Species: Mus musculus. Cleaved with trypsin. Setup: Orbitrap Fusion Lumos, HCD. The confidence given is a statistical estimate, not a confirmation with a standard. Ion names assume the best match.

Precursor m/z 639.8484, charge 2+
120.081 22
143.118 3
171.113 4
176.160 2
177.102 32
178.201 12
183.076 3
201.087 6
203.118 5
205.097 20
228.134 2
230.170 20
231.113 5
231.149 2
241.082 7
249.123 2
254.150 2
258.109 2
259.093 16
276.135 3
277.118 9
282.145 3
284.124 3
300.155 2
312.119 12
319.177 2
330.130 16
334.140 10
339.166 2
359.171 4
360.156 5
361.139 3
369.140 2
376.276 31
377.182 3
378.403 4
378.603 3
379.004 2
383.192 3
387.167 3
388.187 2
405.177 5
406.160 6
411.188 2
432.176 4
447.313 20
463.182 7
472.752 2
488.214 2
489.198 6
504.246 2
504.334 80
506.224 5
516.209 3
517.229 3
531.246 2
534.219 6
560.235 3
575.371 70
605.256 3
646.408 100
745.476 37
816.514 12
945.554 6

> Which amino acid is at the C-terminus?
Lysine (K).

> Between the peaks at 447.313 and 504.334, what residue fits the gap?
The gap comes to 57.021. The residue that fits is glycine (G), residue mass 57.021.

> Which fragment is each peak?
120.081 imm F; 143.118 int AV-CO; 171.113 int AV; 177.102 a(2); 183.076 int EA-H2O; 201.087 int EA; 205.097 b(2); 230.170 tag ion; 241.082 int EE-H2O; 249.123 int FE-CO; 259.093 int EE; 277.118 int FE; 282.145 int EAV-H2O; 300.155 int EAV; 312.119 int EEA-H2O; 330.130 int EEA; 334.140 b(3); 376.276 y(1); 406.160 int FEE; 447.313 y(2); 463.182 b(4); 504.334 y(3); 506.224 a(5); 516.209 b(5)-H2O; 534.219 b(5); 575.371 y(4); 646.408 y(5); 745.476 y(6); 816.514 y(7); 945.554 y(8)

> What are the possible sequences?
GFEEAVAAGAK(tmt) (secure)

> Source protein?
Hydroxymethylglutaryl-CoA lyase, mitochondrial (Hmgcl, P38060), residues 112 to 122.

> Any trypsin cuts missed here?
Zero missed sites.